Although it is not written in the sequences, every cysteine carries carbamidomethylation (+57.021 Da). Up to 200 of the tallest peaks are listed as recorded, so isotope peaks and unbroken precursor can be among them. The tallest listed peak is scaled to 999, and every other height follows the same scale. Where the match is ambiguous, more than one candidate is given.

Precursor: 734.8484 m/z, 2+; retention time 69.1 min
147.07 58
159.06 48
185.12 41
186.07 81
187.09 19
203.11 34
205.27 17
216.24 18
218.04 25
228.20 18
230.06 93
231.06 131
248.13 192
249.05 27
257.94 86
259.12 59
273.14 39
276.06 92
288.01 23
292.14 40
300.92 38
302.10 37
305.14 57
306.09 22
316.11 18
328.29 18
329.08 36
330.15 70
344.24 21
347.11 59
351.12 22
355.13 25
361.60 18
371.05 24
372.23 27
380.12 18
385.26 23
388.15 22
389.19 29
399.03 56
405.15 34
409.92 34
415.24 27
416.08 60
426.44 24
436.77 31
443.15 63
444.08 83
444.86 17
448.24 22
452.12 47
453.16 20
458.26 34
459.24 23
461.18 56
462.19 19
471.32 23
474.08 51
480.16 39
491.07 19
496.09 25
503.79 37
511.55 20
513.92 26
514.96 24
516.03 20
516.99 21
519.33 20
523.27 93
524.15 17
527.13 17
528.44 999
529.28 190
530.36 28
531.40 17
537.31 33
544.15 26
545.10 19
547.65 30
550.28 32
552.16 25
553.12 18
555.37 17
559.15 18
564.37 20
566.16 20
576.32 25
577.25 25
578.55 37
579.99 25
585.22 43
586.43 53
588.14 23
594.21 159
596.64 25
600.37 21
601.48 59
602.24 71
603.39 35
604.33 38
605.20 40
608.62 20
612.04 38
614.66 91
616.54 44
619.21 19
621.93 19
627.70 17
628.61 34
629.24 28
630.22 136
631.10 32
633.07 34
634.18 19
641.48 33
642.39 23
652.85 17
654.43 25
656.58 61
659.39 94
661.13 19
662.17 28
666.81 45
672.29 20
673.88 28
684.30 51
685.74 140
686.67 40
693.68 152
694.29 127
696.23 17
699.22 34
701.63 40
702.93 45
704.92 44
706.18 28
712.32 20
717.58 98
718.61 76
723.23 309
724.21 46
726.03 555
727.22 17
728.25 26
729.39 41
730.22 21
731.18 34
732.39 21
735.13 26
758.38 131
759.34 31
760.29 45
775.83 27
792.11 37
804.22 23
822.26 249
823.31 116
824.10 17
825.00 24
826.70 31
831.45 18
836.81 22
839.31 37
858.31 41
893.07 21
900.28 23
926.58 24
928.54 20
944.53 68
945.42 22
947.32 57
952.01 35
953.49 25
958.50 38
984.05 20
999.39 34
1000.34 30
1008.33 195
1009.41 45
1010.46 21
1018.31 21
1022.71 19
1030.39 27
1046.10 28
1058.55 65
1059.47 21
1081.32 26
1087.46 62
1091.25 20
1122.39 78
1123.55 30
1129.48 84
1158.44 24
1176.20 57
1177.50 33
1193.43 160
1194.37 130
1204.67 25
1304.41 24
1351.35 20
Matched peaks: 147.07 y1 +K; 218.04 y2 +A; 305.14 y3 +S; 452.12 y4 +M[Oxidation]; 523.27 y5 +A; 594.21 y6 +A; 723.23 y7 +E; 822.26 y8 +V; 1008.33 y9 +W; 1122.39 y10 +N; 1193.43 y11 +A; 276.06 b2 +QF; 347.11 b3 +A; 461.18 b4 +N; 706.18 y7-NH3; 257.94 b2-H2O; 329.08 b3-H2O; 330.15 b3-NH3; 443.15 b4-H2O; 444.08 b4-NH3; 629.24 b5-H2O; 630.22 b5-NH3; 728.25 b6-H2O; 858.31 b7-NH3; 999.39 b9-H2O; 248.13 a2; 726.03 prec-H2O++; 159.06 immonium W; 462.19 b4 iso1; 524.15 y5 iso1; 631.10 b5-NH3 iso1; 724.21 y7 iso1; 823.31 y8 iso1; 1009.41 y9 iso1; 1123.55 y10 iso1; 1194.37 y11 iso1
Leading candidate: QFANWVEAAM[Oxidation]SAK (0.99)
Precursor error: +0.4 ppm
Backbone bonds with an ion: 11 of 12
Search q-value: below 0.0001
Species: Filifactor alocis
Neutral mass: 1467.682 Da
Order not fixed by the main ion series: Q1-F2

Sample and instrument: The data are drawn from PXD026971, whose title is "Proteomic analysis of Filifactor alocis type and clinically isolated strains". The sample analysed here came from Filifactor alocis. Sample details: material: cells; medium: fastidious anaerobe agar; time: 3 days; extract: tryptic digest (PreOmics iST). The proteins had been digested by trypsin. The instrument was Orbitrap Fusion, and the fragmentation method was HCD. Expect fragment mass errors of up to 0.5 m/z.